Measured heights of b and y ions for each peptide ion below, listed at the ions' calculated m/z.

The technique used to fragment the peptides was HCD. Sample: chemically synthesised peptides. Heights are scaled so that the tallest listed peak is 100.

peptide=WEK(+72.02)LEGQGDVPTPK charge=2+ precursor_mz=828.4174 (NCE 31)
147.113 46 "y1", 244.166 95 "y2", 345.213 11 "y3", 442.266 98 "y4", 516.245 100 "b3", 541.334 45 "y5", 558.254 11 "b9 2+", 629.329 19 "b4",
656.361 11 "y6", 713.383 63 "y7", 735.378 1 "y13 2+", 815.393 4 "b6", 841.441 19 "y8", 898.463 77 "y9", 943.452 7 "b7", 1000.473 13 "b8",
1027.505 51 "y10", 1115.500 3 "b9", 1140.589 40 "y11", 1214.569 1 "b10", 1340.706 26 "y12", 1412.669 4 "b12", 1469.748 3 "y13"

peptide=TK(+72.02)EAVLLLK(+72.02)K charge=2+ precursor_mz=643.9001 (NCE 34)
147.113 18 "y1", 302.171 90 "b2", 347.229 75 "y2", 414.247 2 "b7 2+", 431.214 45 "b3", 460.313 50 "y3", 502.251 20 "b4", 573.397 33 "y4",
593.376 5 "y9 2+", 601.319 8 "b5", 686.481 46 "y5", 714.403 8 "b6", 785.549 29 "y6", 827.487 6 "b7", 856.587 57 "y7", 940.571 5 "b8",
985.629 100 "y8", 1185.745 4 "y9"

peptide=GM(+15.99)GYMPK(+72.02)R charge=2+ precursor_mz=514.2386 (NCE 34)
175.119 26 "y1", 205.064 20 "b2", 262.086 11 "b3", 302.168 2 "y4 2+", 375.235 3 "y2", 425.149 1 "b4", 472.288 91 "y3", 603.328 38 "y4",
766.392 14 "y5", 823.413 100 "y6"

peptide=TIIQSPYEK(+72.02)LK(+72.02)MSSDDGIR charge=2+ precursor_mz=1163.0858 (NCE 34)
175.119 100 "y1", 215.139 30 "b2", 345.224 34 "y3", 460.251 15 "y4", 575.278 20 "y5", 749.342 17 "y7", 880.383 16 "y8", 1080.499 9 "y9",
1193.583 16 "y10", 1393.699 13 "y11", 1782.858 14 "y14", 1869.890 9 "y15"

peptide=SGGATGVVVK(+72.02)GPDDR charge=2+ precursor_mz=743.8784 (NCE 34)
145.061 5 "b2", 175.119 29 "y1", 202.082 25 "b3", 273.119 12 "b4", 290.146 31 "y2", 374.167 5 "b5", 429.719 1 "y7 2+", 431.188 7 "b6",
502.226 9 "y4", 530.257 13 "b7", 559.247 61 "y5", 629.325 8 "b8", 728.394 2 "b9", 759.363 48 "y6", 858.432 56 "y7", 957.500 100 "y8",
1056.568 20 "y9", 1113.590 57 "y10", 1214.638 29 "y11"

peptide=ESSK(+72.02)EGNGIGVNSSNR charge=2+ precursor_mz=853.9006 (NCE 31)
175.119 92 "y1", 217.082 12 "b2", 376.194 22 "y3", 431.183 20 "b8 2+", 463.226 30 "y4", 504.230 25 "b4", 577.269 74 "y5", 676.337 12 "y6",
733.359 100 "y7", 846.443 37 "y8", 903.464 36 "y9", 974.443 5 "b9", 1017.507 28 "y10", 1074.529 89 "y11", 1130.532 26 "b11", 1203.571 44 "y12",
1490.719 4 "y14"